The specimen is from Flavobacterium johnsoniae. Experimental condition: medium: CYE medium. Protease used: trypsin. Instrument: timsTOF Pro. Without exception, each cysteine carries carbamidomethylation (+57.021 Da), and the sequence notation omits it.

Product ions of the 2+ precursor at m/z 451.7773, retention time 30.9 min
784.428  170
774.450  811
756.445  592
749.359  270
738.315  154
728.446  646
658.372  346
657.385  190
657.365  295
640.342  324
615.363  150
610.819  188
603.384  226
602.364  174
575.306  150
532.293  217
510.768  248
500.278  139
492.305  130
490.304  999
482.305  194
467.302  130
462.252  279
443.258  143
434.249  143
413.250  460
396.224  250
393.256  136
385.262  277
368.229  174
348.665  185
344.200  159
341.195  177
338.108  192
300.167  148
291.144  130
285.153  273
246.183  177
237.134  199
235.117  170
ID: KGNIPFVK, 0.99
PTMs: none; Formula: C43H71N11O10; Precursor error: +1.7 ppm; Explained intensity: 52%; Bonds covered: 6 of 7; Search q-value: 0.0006; Source protein: beta-N-acetylhexosaminidase (SAMN05444388_102368, A0A1M5J3F4); Organism: Flavobacterium johnsoniae; Observed mass: 901.540 Da
Annotation:
| m/z | ion |
|---|---|
| 246.183 | y2 |
| 300.167 | b3 |
| 344.200 | PFV internal |
| 393.256 | y3 |
| 396.224 | b4-NH3 |
| 413.250 | b4 |
| 443.258 | precursor-NH3 2+ |
| 490.304 | y4 |
| 603.384 | y5 |
| 640.342 | b6-NH3 |
| 657.365 | b6 |
| 728.446 | a7 |
| 756.445 | b7 |
| 774.450 | y7 |